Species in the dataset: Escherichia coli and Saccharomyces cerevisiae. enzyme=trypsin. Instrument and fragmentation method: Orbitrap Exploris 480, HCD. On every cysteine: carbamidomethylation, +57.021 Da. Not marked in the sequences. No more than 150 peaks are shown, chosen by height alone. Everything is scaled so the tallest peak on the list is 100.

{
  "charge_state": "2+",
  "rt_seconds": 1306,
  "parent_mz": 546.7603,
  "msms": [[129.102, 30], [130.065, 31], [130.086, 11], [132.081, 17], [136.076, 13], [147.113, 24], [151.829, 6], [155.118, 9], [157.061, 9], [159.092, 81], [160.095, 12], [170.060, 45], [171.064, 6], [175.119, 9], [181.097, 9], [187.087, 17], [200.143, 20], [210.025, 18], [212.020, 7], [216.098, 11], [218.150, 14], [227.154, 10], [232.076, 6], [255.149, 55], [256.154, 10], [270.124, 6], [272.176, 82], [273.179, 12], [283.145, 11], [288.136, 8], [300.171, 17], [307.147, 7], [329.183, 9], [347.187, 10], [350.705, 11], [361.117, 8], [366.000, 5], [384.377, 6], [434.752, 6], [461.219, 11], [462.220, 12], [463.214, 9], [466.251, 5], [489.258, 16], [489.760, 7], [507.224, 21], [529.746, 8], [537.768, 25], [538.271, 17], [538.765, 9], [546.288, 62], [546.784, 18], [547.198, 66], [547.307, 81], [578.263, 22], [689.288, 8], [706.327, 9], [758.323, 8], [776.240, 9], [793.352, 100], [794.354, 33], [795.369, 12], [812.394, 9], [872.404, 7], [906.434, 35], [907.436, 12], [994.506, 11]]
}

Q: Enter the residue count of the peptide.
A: Residues: 9.

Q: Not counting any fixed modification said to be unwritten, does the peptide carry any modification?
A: The answer is no.

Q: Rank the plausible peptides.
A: {"WLSQACEAK": "99%"}

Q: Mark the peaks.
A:
y1-H2O	129.10
y1-NH3	130.09
y1	147.11
immonium W	159.09
immonium W iso1	160.10
internal SQ	216.10
y2	218.15
internal AC	232.08
a2	272.18
a2 iso1	273.18
b2	300.17
y3-H2O	329.18
internal ACE	361.12
y4	507.22
y5	578.26
y6-NH3	689.29
y6	706.33
y7	793.35
y7 iso1	794.35
y8	906.43
y8 iso1	907.44

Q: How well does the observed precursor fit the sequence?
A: Error -0.9 ppm vs. calculated m/z 546.7608.

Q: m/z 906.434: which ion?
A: You are looking at y8 at m/z 906.434, which corresponds to the last 8 residues (LSQACEAK), charge 1+.

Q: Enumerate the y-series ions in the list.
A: y1, y2, y4, y5, y6, y7 and y8.